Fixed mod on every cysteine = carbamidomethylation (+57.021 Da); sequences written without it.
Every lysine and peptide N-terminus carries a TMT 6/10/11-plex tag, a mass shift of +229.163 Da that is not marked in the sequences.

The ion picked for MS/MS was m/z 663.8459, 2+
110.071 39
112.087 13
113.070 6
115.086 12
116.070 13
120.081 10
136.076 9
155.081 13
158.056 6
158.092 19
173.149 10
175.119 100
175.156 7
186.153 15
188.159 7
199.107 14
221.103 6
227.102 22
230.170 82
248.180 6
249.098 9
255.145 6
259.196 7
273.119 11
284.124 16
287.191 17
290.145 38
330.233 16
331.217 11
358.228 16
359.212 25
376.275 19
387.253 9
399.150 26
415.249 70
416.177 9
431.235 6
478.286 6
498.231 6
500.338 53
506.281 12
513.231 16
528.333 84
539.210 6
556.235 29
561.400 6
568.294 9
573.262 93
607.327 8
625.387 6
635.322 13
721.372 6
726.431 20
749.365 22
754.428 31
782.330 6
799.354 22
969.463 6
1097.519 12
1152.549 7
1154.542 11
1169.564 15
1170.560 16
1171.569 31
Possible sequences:
1. GAGLPEPGEDR (confidence 99%)
Elemental formula: C53[13C]4H92N15[15N]O20 | Intensity explained: 66% | Backbone bonds with an ion: 8 of 10 | Protein match: Coiled-coil domain-containing protein 9B (CCDC9B, Q6ZUT6) | Precursor neutral mass: 1325.677 Da | Stretches of unproven order: P7-E9
Annotation: {"112.087": "immonium R-NH3", "155.081": "int. PG", "158.092": "y(1)-NH3", "175.119": "y(1)", "199.107": "int. PE-CO", "227.102": "int. PE", "230.170": "tag ion", "259.196": "a(1)", "273.119": "y(2)-NH3", "284.124": "int. EPG", "287.191": "b(1)", "290.145": "y(2)", "330.233": "a(2)", "358.228": "b(2)", "387.253": "a(3)", "399.150": "int. PGED", "415.249": "b(3)", "500.338": "a(4)", "528.333": "b(4)", "556.235": "y(5)-NH3", "573.262": "y(5)", "625.387": "b(5)", "726.431": "a(6)", "754.428": "b(6)", "782.330": "y(7)-NH3", "799.354": "y(7)", "969.463": "y(9)"}

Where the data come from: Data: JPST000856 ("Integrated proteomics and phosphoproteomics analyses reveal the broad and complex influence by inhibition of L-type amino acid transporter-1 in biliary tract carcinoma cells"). Sample from Homo sapiens. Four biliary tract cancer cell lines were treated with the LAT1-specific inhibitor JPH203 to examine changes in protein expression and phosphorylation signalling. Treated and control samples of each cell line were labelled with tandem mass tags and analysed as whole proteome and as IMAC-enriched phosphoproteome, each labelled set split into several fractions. Conditions of this sample: strain: HuCCT1; material: biliary tract cancer cells; extract: whole proteome. Digestion enzyme: trypsin. MS/MS acquired on Q Exactive.